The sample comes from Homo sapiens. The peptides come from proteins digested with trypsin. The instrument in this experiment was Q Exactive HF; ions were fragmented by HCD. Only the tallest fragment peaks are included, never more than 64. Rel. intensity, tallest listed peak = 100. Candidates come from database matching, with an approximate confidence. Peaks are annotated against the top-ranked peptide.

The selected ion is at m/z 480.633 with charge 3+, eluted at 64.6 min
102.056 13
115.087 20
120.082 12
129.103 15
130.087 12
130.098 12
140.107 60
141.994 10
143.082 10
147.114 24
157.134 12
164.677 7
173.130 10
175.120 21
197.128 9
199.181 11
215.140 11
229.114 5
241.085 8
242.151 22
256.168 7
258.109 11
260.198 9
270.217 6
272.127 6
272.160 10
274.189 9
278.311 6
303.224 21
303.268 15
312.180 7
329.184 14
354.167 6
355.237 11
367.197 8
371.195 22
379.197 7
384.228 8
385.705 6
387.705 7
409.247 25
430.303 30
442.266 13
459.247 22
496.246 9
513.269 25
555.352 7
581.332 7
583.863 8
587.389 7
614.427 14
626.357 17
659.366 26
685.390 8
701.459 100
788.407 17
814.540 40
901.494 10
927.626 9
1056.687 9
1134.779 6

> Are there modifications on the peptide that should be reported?
Yep: propionylation on K9.

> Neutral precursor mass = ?
Taking the proton mass 1.00728 off the m/z and then multiplying by 3 gives 1438.877 Da.

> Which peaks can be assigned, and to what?
  102.056 imm. E
  115.087 a2
  129.103 y1-18
  130.087 y1-17
  143.082 b2
  147.114 y1
  256.168 b3
  260.198 y2
  329.184 internal-SK[Propionyl]G
  355.237 internal-K[Propionyl]GL
  367.197 b4-17
  371.195 internal-LQE
  384.228 b4
  430.303 y4
  442.266 internal-LSK[Propionyl]G
  496.246 b5-17
  513.269 b5
  583.863 y10-18^2
  614.427 y5
  626.357 b6
  701.459 y6
  814.540 y7
  927.626 y8
  1056.687 y9

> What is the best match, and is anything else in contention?
AALQELLSK[Propionyl]GLIK
Estimated confidence: 90%